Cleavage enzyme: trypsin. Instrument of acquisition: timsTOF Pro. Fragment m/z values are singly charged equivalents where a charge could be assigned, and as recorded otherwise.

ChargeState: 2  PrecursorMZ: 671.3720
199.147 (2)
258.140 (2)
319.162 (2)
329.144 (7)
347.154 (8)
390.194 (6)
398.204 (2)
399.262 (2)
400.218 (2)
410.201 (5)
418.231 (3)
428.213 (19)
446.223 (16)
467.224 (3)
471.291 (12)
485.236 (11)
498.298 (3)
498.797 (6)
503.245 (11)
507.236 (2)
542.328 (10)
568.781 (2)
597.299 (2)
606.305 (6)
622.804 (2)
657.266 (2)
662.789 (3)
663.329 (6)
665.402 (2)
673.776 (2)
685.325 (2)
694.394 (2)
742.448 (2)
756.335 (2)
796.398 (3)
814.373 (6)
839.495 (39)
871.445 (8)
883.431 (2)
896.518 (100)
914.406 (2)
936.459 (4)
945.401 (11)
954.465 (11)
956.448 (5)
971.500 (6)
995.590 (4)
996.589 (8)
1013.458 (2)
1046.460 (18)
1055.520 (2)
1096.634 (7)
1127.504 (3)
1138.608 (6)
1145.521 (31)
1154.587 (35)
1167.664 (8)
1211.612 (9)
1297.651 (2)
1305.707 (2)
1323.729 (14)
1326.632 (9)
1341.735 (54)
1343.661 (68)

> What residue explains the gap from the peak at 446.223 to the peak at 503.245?
The two peaks differ by 57.022; this matches glycine (G), residue mass 57.021.

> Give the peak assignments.
319.162 (a4), 329.144 (b4-H2O), 347.154 (b4), 418.231 (a5), 428.213 (b5-H2O), 446.223 (b5), 471.291 (y5), 485.236 (b6-H2O), 498.298 (y10 2+), 503.245 (b6), 542.328 (y6), 742.448 (y7), 839.495 (y8), 871.445 (b9), 896.518 (y9), 995.590 (y10), 1096.634 (y11), 1138.608 (b12), 1167.664 (y12), 1341.735 (prec)

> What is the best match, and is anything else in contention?
SSATVGPK(lac)APAVGK (90%)

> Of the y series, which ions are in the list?
y5, y6, y7, y8, y9, y10, y11 and y12.

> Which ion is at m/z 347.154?
It is b4 at m/z 347.154: the first 4 residues (SSAT), charge 1+.